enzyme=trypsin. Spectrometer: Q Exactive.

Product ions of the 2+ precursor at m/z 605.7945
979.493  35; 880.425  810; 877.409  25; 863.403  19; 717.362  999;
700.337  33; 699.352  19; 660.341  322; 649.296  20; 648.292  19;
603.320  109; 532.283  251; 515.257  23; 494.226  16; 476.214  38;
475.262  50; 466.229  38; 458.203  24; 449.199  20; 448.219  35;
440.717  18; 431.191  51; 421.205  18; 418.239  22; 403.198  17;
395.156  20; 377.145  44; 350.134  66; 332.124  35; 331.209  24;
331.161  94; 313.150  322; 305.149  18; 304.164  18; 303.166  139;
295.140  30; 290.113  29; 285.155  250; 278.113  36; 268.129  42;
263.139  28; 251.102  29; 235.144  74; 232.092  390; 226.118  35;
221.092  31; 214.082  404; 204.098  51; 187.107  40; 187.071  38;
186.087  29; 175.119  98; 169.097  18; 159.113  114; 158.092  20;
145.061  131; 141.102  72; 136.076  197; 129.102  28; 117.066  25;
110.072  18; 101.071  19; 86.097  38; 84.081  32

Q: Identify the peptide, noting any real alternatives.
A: {"SGSVYGGAGGSGVR": "99%"}

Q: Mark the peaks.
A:
117.066	a2+
136.076	imm Y
145.061	b2+
158.092	y1-NH3+
159.113	int SV-CO
169.097	int SV-H2O
175.119	y1+
186.087	int GGA
187.107	int SV
204.098	a3+
214.082	b3-H2O+
221.092	int YG
232.092	b3+
235.144	int VY-CO
263.139	int VY
278.113	int YGG
303.166	a4+
313.150	b4-H2O+
331.161	b4+
331.209	y3+
418.239	y4+
440.717	y10++
466.229	a5+
475.262	y5+
476.214	b5-H2O+
494.226	b5+
515.257	y6-NH3+
532.283	y6+
603.320	y7+
660.341	y8+
699.352	y9-H2O+
700.337	y9-NH3+
717.362	y9+
863.403	y10-NH3+
880.425	y10+
979.493	y11+

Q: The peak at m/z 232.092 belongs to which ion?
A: What appears at m/z 232.092 is b3+, namely the first 3 residues (SGS), charge 1+.